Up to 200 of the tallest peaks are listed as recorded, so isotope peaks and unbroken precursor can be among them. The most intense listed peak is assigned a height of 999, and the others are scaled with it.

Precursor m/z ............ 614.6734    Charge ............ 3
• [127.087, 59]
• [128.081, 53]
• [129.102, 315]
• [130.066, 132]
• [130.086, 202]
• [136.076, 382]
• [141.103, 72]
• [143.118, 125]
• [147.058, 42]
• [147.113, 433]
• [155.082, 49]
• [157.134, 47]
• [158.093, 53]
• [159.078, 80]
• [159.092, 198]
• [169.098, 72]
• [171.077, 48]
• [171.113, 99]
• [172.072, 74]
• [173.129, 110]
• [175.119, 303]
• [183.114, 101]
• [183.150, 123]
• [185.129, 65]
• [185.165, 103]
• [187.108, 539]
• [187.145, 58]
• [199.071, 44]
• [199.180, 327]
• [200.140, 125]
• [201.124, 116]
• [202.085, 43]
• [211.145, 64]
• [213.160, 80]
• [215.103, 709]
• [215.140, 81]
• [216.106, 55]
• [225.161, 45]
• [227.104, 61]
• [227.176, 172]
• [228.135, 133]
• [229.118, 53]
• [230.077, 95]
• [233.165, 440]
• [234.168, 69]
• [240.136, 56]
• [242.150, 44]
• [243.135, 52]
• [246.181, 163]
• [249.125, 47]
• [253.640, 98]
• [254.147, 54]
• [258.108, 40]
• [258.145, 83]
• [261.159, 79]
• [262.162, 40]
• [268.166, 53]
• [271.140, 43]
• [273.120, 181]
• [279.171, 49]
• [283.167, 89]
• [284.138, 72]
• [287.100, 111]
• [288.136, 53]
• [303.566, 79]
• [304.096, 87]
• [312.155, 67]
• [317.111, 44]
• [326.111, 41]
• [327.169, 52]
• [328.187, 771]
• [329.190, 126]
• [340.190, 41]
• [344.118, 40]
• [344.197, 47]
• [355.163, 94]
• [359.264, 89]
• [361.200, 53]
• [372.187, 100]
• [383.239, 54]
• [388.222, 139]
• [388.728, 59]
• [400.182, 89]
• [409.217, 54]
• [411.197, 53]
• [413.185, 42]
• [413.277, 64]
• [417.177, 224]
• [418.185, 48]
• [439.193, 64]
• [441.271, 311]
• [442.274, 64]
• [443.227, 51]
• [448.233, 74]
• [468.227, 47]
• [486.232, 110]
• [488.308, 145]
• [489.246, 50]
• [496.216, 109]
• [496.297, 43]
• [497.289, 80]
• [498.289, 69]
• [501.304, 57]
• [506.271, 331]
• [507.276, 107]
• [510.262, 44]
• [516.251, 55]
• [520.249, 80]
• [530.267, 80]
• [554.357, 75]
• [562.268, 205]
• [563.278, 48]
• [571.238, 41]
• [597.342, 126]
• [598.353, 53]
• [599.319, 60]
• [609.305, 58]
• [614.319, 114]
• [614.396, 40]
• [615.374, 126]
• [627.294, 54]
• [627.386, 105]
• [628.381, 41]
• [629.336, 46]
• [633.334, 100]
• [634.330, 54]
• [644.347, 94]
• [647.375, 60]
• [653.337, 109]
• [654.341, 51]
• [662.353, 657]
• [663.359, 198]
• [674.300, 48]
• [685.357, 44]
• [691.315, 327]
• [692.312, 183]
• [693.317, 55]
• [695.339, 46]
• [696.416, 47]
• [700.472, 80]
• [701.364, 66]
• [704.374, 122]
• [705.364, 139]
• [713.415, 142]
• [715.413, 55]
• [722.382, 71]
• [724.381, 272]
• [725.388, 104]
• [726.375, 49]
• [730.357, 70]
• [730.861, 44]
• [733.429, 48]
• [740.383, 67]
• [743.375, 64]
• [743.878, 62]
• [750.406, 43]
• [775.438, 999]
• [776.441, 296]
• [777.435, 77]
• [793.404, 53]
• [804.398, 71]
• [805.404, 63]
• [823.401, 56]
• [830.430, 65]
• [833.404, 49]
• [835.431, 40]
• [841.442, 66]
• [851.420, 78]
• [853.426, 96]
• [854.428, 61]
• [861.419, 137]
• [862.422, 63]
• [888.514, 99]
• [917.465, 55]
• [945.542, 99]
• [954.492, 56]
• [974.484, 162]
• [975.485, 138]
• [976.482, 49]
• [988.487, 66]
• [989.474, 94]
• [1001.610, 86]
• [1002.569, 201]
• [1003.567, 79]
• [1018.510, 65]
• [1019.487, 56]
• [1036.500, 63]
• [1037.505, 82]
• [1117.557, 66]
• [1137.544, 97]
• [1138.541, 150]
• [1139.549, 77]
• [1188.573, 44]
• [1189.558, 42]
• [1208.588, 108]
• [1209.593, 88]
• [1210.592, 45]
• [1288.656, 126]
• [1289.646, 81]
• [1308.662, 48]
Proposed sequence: DVLILGGGDGGILC[Propionamide]EIVK (confident, 99%)
Monoisotopic mass: 1840.9968 Da
Cleavages seen: 13 of 17
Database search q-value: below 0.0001
Neutral mass: 1840.998 Da
Stretches of unproven order: D1-V2, G6-D9
Peak identities: y1-H2O = 129.102, y1-NH3 = 130.086, y1 = 147.113, int. GGG = 172.072, a2 = 187.108, b2 = 215.103, b2 M+1 = 216.106, int. LGG = 228.135, int. GGD = 230.077, y2 = 246.181, int. GGGD = 287.100, b3 = 328.187, b3 M+1 = 329.190, y3 = 359.264, y6(2+) = 388.222, y6(2+) M+1 = 388.728, a4 = 413.277, int. LC[Propionamide]E = 417.177, b4 = 441.271, b4 M+1 = 442.274, y4 = 488.308, int. C[Propionamide]EIV = 516.251, int. ILC[Propionamide]E = 530.267, b5 = 554.357, y5-H2O = 644.347, y5 = 662.353, y5 M+1 = 663.359, y6 = 775.438, y6 M+1 = 776.441, y7 = 888.514, y8 = 945.542, b11 = 954.492, y9 = 1002.569, y9 M+1 = 1003.567, y13 = 1288.656
Looks chimeric with: KFDLNSPWEAFPAYR (3+, m/z 614.30): y1 = 175.119, y3 = 409.217, y4 = 506.271, y5 = 653.337, y6 = 724.381, y7 = 853.426, b8 = 988.487, b10 = 1188.573

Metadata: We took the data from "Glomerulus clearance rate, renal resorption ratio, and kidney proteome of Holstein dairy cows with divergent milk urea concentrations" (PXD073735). This one is from Bos taurus. Sample details: strain: German Holstein; material: kidney cortex and medulla; medium: total mixed ration, 15% crude protein. The proteins had been digested by trypsin. MS instrument: Q Exactive HF.